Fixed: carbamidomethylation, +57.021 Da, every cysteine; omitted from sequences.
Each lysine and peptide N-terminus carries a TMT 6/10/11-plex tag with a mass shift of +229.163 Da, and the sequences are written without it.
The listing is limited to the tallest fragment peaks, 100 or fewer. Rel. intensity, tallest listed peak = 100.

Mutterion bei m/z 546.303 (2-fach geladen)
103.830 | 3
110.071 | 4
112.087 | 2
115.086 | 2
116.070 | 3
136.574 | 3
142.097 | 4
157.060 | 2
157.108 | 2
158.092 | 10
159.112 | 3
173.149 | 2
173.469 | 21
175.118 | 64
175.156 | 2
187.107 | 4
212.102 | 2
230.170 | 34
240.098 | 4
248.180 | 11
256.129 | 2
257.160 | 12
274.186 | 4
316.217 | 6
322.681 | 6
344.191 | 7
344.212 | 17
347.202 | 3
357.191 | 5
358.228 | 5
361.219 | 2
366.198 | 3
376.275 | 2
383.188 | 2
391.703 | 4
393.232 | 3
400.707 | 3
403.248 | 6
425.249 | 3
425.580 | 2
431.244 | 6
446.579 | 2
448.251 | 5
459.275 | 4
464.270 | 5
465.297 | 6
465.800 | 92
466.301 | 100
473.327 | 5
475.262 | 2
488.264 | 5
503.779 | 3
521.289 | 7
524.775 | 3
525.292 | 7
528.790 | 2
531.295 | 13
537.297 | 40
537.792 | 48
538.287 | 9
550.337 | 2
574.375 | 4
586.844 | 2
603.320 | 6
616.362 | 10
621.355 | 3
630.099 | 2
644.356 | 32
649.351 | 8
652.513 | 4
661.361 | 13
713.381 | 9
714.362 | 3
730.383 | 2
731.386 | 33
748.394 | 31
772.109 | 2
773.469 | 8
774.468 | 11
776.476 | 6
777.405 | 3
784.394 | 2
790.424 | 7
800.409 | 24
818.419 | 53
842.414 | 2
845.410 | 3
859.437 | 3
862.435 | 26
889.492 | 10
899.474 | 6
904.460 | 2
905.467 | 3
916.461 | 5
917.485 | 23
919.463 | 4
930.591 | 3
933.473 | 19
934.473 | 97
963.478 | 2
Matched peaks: 175.118 y1 +R, 274.186 y2 +V, 361.219 y3 +S, 448.251 y4 +S, 661.361 y7 +GGV, 748.394 y8 +S, 344.212 b1 +N, 431.244 b2 +S, 488.264 b3 +G, 644.356 b5 +GV, 731.386 b6 +S, 818.419 b7 +S, 917.485 b8 +V, 157.108 y1-H2O, 158.092 y1-NH3, 257.160 y2-NH3, 344.191 y3-NH3, 730.383 y8-H2O, 713.381 b6-H2O, 714.362 b6-NH3, 800.409 b7-H2O, 899.474 b8-H2O, 316.217 a1, 403.248 a2, 616.362 a5, 790.424 a7, 889.492 a8, 537.297 prec-H2O^2+, 537.792 prec-NH3^2+, 159.112 internal-VS-CO, 187.107 internal-VS, 112.087 imm. R-NH3, 230.170 tag ion
Peptide call: NSGGVSSVR - secure, 99%
Mods: only the fixed ones
Elemental formula: C41[13C]4H79N14[15N]O16
Calculated mass: 1090.5934 Da
Matched intensity: 47%
Cleavages seen: 7 of 8
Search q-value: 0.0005
Source protein: Uncharacterized protein (CTHT_0063700, G0SEG8)
Residues: 373-381
Species: Chaetomium thermophilum
Observed mass: 1090.591 Da
Order not fixed by the main ion series: G4-V5

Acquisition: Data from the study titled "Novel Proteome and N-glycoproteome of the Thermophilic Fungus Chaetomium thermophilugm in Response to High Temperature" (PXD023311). The sample originates from Thermochaetoides thermophila. Recorded for this sample: strain: CGMCC 3.17990; material: mycelium; medium: CCM medium; time: 3 days growth; temperature: 30, 50 and 55 °C mixed in one TMT set; fraction: 5. Proteins were cut into peptides with trypsin. The mass spectrometer used was Q Exactive Plus, with HCD as the fragmentation method.